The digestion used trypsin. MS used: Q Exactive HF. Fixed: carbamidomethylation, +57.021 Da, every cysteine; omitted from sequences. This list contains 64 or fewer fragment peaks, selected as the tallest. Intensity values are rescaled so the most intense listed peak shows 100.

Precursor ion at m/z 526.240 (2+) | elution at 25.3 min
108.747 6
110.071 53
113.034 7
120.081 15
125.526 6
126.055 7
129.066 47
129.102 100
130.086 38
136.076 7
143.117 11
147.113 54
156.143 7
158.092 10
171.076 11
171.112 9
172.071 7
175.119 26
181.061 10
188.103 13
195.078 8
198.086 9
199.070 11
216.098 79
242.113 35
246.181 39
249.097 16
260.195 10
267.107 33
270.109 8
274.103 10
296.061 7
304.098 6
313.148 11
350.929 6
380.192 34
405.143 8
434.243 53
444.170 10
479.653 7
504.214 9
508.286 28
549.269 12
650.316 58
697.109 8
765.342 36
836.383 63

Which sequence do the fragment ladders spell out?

The precursor sits at m/z 526.240 with charge 2+, so the neutral mass is 1050.465 Da.

Start at 19.018 (water plus a proton) and follow the y series from the C-terminus:
y1 147.113: +128.095 = K
y2 246.181: +99.068 = V
y4 434.243: +188.062 = maybe G + M, or S + T; order not shown
y5 549.269: +115.026 = D
y6 650.316: +101.047 = T
y7 765.342: +115.026 = D
y8 836.383: +71.041 = A
From the end of the y ladder to the whole peptide (MH+): 215.09 = maybe N + T, or Q + S; order not shown

Together the steps give <215.09>ADTD<188.062>VK, with each open stretch written as its mass.

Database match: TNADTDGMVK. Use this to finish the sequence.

215.09 Da is TN, whose residues add up to 215.091.
188.062 Da is GM, whose residues add up to 188.062.
The peptide's calculated mass is 1050.465 Da.

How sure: confident
Peak annotations:
m/z 129.102: y1-H2O
m/z 130.086: y1-NH3
m/z 147.113: y1
m/z 188.103: a2
m/z 198.086: b2-H2O
m/z 199.070: b2-NH3
m/z 216.098: b2
m/z 246.181: y2
m/z 270.109: b3-NH3
m/z 274.103: TDG internal
m/z 304.098: DGM internal
m/z 405.143: TDGM internal
m/z 434.243: y4
m/z 549.269: y5
m/z 650.316: y6
m/z 765.342: y7
m/z 836.383: y8